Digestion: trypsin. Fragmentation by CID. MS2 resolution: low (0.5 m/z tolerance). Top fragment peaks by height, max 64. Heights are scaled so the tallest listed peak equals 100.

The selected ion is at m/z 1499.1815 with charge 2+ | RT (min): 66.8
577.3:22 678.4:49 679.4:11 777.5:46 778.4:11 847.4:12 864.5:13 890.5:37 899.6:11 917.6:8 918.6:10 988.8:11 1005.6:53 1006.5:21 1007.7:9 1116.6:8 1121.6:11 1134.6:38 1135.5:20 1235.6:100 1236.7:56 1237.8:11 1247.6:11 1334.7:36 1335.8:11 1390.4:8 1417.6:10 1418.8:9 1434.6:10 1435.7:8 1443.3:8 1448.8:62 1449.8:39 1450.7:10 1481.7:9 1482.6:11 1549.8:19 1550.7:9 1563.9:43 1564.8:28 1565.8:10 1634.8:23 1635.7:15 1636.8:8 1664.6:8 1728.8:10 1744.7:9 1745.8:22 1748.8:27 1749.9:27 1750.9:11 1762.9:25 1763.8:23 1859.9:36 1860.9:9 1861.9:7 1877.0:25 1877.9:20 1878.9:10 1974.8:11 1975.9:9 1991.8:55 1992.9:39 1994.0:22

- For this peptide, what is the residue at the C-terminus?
  Arginine, symbol R.

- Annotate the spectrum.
  577.3 is y5 | 678.4 is y6 | 679.4 is y6 iso1 | 777.5 is y7 | 778.4 is y7 iso1 | 847.4 is b8-17 | 864.5 is b8 | 890.5 is y8 | 917.6 is b9-18 | 918.6 is b9-17 | 1005.6 is y9 | 1006.5 is b10 | 1116.6 is y10-18 | 1121.6 is b11 | 1134.6 is y10 | 1135.5 is y10 iso1 | 1235.6 is y11 | 1236.7 is y11 iso1 | 1334.7 is y12 | 1335.8 is y12 iso1 | 1417.6 is b14-17 | 1434.6 is b14 | 1435.7 is b14 iso1 | 1448.8 is y13 | 1449.8 is y13 iso1 | 1549.8 is b15 | 1550.7 is b15 iso1 | 1563.9 is y14 | 1564.8 is y14 iso1 | 1634.8 is y15 | 1635.7 is y15 iso1 | 1744.7 is b17-18 | 1745.8 is b17-17 | 1748.8 is y16 | 1749.9 is y16 iso1 | 1762.9 is b17 | 1763.8 is b17 iso1 | 1859.9 is y17-17 | 1860.9 is y17-17 iso1 | 1877.0 is y17 | 1877.9 is y17 iso1 | 1991.8 is y18

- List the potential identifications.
    NSEGVYTLAADQNADNVTEDIVTSEEGR	99%

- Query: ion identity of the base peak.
  The peak at m/z 1235.6 is assigned to y11, which represents the last 11 residues (TEDIVTSEEGR), charge 1+.